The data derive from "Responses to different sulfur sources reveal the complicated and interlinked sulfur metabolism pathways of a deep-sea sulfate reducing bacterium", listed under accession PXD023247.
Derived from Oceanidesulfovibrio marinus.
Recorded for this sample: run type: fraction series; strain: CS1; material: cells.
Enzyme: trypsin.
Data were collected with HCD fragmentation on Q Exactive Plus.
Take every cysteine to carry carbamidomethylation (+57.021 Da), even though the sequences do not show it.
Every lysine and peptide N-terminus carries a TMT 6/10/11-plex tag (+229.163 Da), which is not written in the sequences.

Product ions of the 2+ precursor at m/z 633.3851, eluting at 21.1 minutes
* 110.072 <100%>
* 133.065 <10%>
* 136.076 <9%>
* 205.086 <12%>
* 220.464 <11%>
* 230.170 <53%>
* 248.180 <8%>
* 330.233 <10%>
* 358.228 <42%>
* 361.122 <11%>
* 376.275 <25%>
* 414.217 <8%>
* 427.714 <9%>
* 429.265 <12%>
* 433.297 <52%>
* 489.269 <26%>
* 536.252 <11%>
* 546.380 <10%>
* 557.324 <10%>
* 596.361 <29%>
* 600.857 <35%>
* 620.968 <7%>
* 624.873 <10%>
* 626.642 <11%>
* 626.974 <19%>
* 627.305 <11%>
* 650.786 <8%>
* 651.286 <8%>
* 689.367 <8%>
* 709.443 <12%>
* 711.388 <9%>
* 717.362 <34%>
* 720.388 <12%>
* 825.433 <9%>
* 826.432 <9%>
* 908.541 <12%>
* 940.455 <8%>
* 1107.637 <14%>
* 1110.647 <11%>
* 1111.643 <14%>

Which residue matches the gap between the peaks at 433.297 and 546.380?
The gap equals 113.083 and corresponds to leucine or isoleucine (L/I), which has a residue mass of 113.084.

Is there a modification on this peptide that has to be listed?
No modification to report.

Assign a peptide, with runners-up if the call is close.
QAQYIGK (99%)

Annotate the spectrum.
376.275 is y1 +K, 433.297 is y2 +G, 546.380 is y3 +I, 709.443 is y4 +Y, 908.541 is y6 +AQ, 358.228 is b1 +Q, 429.265 is b2 +A, 557.324 is b3 +Q, 720.388 is b4 +Y, 330.233 is a1, 624.873 is p-NH3^2, 136.076 is immonium Y, 230.170 is whole tag

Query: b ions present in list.
b1, b2, b3 and b4.

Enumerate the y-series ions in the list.
y1, y2, y3, y4 and y6.